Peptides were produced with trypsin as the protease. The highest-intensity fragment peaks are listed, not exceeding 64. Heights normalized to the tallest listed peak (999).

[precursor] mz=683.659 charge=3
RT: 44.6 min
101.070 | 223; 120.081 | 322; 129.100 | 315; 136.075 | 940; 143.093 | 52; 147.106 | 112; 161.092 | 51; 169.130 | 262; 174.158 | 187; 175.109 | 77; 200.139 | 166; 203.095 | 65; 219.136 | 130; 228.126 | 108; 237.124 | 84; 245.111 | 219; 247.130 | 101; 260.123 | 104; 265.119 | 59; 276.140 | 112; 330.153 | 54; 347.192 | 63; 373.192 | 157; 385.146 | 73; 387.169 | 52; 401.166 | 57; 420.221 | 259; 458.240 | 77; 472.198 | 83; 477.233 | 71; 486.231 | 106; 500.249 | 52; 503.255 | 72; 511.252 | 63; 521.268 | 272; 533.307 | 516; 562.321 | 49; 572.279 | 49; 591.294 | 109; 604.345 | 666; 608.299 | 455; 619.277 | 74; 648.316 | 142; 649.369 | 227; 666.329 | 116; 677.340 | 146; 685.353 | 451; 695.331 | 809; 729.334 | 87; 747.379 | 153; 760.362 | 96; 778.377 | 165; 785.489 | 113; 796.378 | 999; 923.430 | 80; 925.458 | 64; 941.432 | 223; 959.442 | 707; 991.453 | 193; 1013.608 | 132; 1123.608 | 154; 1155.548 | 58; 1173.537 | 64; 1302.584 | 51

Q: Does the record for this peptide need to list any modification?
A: Modifications to report: none.

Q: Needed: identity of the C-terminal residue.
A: The residue is arginine (R).

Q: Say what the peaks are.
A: 420.22 = y4 | 521.27 = y5 +T | 608.30 = y6 +S | 695.33 = y7 +S | 796.38 = y8 +T | 959.44 = y9 +Y | 1173.54 = y11 +DV | 1302.58 = y12 +E | 373.19 = b3 +LMQ | 591.29 = b5 +FA | 648.32 = b6 +G | 747.38 = b7 +V | 991.45 = b9 +ED | 503.26 = y5-H2O | 941.43 = y9-H2O | 237.12 = internal YT-CO | 265.12 = internal YT | 401.17 = internal GVED | 101.07 = Imm-Q | 120.08 = Imm-F | 136.08 = Imm-Y

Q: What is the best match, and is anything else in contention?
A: LMQFAGVEDVYTSSTGSTR (confidence 99%)

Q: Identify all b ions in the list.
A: b3, b5, b6, b7 and b9.

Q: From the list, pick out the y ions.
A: y4, y5, y6, y7, y8, y9, y11 and y12.